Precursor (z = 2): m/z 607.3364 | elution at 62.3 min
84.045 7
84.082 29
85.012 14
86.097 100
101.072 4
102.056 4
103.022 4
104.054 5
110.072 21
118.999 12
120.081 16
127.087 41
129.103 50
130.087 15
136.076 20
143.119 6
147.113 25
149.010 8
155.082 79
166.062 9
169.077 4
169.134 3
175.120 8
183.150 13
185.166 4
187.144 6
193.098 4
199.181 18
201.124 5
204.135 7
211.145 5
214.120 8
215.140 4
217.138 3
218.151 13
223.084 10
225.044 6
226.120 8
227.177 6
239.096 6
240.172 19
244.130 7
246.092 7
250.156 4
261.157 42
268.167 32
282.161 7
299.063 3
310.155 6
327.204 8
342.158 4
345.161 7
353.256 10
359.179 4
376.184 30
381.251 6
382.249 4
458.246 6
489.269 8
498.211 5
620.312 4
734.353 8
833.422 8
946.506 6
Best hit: GPILVNMIN(+0.98)NK
Reliability: 0.98
Precursor error: +3.8 ppm; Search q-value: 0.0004; Protein: Flagellar assembly factor FliW (fliW, Q1Q2S4); Protein positions: 117-127; Precursor neutral mass: 1212.658 Da
Peak labels:
ion	m/z
y_1	147.11
y_2	261.16
y_3	376.18
y_4	489.27
y_5	620.31
y_6	734.35
y_7	833.42
y_8	946.51
b_2	155.08
b_3	268.17
b_4	381.25
y_1-H2O	129.10
y_1-NH3	130.09
y_2-NH3	244.13
b_3-H2O	250.16
a_2	127.09
a_3	240.17
a_4	353.26
int(PI-CO)	183.15
int(IL-CO)	199.18
int(PI)	211.15
int(VN)	214.12
int(IL)	227.18
int(NM)	246.09
int(LVN)	327.20
int(VNM)	345.16
int(NMI)	359.18
int(LVNM)	458.25
Imm-K-NH3	84.08
Imm-L/I	86.10
Imm-M	104.05

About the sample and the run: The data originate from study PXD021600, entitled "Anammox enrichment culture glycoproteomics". The study's record names Candidatus Kuenenia stuttgartensis and Candidatus Brocadia sapporoensis. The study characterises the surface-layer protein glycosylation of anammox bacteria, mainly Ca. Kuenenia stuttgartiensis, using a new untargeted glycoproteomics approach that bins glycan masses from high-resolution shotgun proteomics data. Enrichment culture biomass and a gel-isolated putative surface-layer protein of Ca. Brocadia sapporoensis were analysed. Sample conditions: material: enrichment culture biomass. Protein digestion was performed with trypsin. Acquired on Q Exactive with HCD.